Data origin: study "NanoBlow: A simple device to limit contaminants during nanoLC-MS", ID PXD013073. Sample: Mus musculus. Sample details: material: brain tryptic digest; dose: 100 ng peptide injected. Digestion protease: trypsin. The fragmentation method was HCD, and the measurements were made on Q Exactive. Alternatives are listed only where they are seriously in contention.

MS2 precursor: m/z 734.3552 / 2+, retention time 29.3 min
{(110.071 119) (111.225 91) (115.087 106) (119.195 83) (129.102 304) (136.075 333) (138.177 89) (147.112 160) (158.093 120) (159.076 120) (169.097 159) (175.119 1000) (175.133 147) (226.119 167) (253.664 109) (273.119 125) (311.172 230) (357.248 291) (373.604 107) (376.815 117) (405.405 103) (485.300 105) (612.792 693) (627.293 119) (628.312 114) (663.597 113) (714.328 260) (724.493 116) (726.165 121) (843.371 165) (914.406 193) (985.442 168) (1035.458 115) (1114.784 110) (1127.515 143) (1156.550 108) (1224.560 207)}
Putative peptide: GSVPAAAAESPSMHR
P(correct): 0.99
Calculated monoisotopic mass: 1466.6936 Da | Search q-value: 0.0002 | From protein: Protein piccolo (Pclo, Q9QYX7) | Location: 66-80
Peak annotations:
* 110.071 = H immonium
* 158.093 = y1-NH3+
* 169.097 = int PA
* 175.119 = y1+
* 226.119 = b3-H2O+
* 612.792 = y12++
* 627.293 = y5+
* 714.328 = y6+
* 843.371 = y7+
* 914.406 = y8+
* 985.442 = y9+
* 1127.515 = y11+
* 1224.560 = y12+